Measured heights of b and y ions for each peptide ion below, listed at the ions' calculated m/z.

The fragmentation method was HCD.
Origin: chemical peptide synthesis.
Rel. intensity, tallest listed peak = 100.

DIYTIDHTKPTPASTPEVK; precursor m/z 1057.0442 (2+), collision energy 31
mz:147.113 int:8 = y1
mz:229.118 int:21 = b2
mz:246.181 int:33 = y2
mz:375.224 int:3 = y3
mz:392.182 int:17 = b3
mz:472.277 int:100 = y4
mz:493.229 int:34 = b4
mz:573.324 int:13 = y5
mz:606.313 int:3 = b5
mz:660.356 int:12 = y6
mz:696.878 int:18 = y13++
mz:721.340 int:5 = b6
mz:754.391 int:12 = y14++
mz:770.886 int:2 = b14++
mz:810.933 int:5 = y15++
mz:821.410 int:5 = b15++
mz:828.446 int:31 = y8
mz:858.399 int:19 = b7
mz:861.457 int:11 = y16++
mz:869.936 int:3 = b16++
mz:929.494 int:5 = y9
mz:934.457 int:18 = b17++
mz:942.989 int:10 = y17++
mz:959.447 int:23 = b8
mz:983.991 int:11 = b18++
mz:999.531 int:5 = y18++
mz:1026.547 int:67 = y10
mz:1087.542 int:29 = b9
mz:1154.642 int:28 = y11
mz:1184.595 int:2 = b10
mz:1255.689 int:21 = y12
mz:1285.642 int:9 = b11
mz:1392.748 int:13 = y13
mz:1453.732 int:5 = b13
mz:1507.775 int:16 = y14
mz:1540.764 int:5 = b14
mz:1620.859 int:3 = y15
mz:1641.812 int:14 = b15
mz:1721.907 int:3 = y16
mz:1867.907 int:2 = b17

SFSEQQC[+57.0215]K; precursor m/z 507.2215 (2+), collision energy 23
mz:147.113 int:9 = y1
mz:235.108 int:34 = b2
mz:307.143 int:8 = y2
mz:322.140 int:5 = b3
mz:390.171 int:11 = y6++
mz:435.202 int:7 = y3
mz:463.705 int:7 = y7++
mz:563.261 int:12 = y4
mz:692.303 int:13 = y5
mz:779.335 int:100 = y6
mz:867.330 int:2 = b7

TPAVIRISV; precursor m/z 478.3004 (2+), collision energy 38
mz:118.086 int:2 = y1
mz:199.108 int:15 = b2
mz:205.118 int:3 = y2
mz:270.145 int:10 = b3
mz:427.777 int:9 = y8++
mz:474.303 int:9 = y4
mz:587.388 int:44 = y5
mz:638.398 int:1 = b6
mz:686.456 int:57 = y6
mz:757.493 int:100 = y7
mz:854.546 int:12 = y8

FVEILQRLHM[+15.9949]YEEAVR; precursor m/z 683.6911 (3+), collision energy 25
mz:175.119 int:6 = y1
mz:247.144 int:26 = b2
mz:376.187 int:17 = b3
mz:443.761 int:2 = b7++
mz:489.271 int:6 = b4
mz:525.737 int:9 = y8++
mz:568.832 int:11 = b9++
mz:642.350 int:6 = b10++
mz:660.330 int:6 = y10++
mz:724.359 int:23 = y11++
mz:766.373 int:9 = y6
mz:780.901 int:32 = y12++
mz:788.403 int:6 = b12++
mz:837.443 int:30 = y13++
mz:901.965 int:100 = y14++
mz:913.408 int:9 = y7
mz:951.499 int:6 = y15++
mz:999.599 int:2 = b8

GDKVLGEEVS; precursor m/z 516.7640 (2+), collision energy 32
mz:106.050 int:43 = y1
mz:173.056 int:4 = b2
mz:205.118 int:27 = y2
mz:301.151 int:11 = b3
mz:350.187 int:2 = b7++
mz:400.219 int:36 = b4
mz:513.303 int:35 = b5
mz:570.325 int:11 = b6
mz:699.367 int:35 = b7
mz:828.410 int:100 = b8
mz:927.478 int:10 = b9

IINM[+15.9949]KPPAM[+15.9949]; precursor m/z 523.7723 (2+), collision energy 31
mz:166.053 int:19 = y1
mz:227.175 int:28 = b2
mz:410.688 int:41 = y7++
mz:431.196 int:100 = y4
mz:467.230 int:20 = y8++
mz:559.291 int:31 = y5
mz:706.326 int:25 = y6
mz:820.369 int:69 = y7
mz:933.453 int:13 = y8

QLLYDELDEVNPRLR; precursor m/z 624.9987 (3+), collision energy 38
mz:175.119 int:36 = y1
mz:242.150 int:21 = b2
mz:271.182 int:11 = y4++
mz:288.203 int:11 = y2
mz:328.204 int:7 = y5++
mz:355.234 int:15 = b3
mz:377.738 int:26 = y6++
mz:442.259 int:100 = y7++
mz:444.304 int:1 = y3
mz:499.773 int:19 = y8++
mz:541.357 int:18 = y4
mz:556.315 int:39 = y9++
mz:620.836 int:83 = y10++
mz:655.400 int:10 = y5
mz:678.349 int:74 = y11++
mz:754.468 int:6 = y6
mz:759.881 int:74 = y12++
mz:816.423 int:53 = y13++
mz:872.965 int:6 = y14++
mz:883.511 int:7 = y7
mz:998.538 int:7 = y8
mz:1111.622 int:2 = y9
mz:1355.691 int:1 = y11

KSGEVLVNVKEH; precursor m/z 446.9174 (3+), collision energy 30
mz:156.077 int:43 = y1
mz:207.111 int:1 = y3++
mz:216.134 int:3 = b2
mz:256.645 int:7 = y4++
mz:285.119 int:24 = y2
mz:307.679 int:4 = b6++
mz:313.666 int:20 = y5++
mz:357.213 int:5 = b7++
mz:363.201 int:23 = y6++
mz:402.198 int:17 = b4
mz:413.214 int:51 = y3
mz:419.743 int:10 = y7++
mz:469.277 int:9 = y8++
mz:501.267 int:88 = b5
mz:512.283 int:37 = y4
mz:533.798 int:2 = y9++
mz:562.309 int:11 = y10++
mz:605.825 int:23 = y11++
mz:614.351 int:100 = b6
mz:626.326 int:97 = y5
mz:713.419 int:15 = b7
mz:725.394 int:43 = y6
mz:827.462 int:6 = b8
mz:838.478 int:19 = y7
mz:926.531 int:1 = b9
mz:937.547 int:4 = y8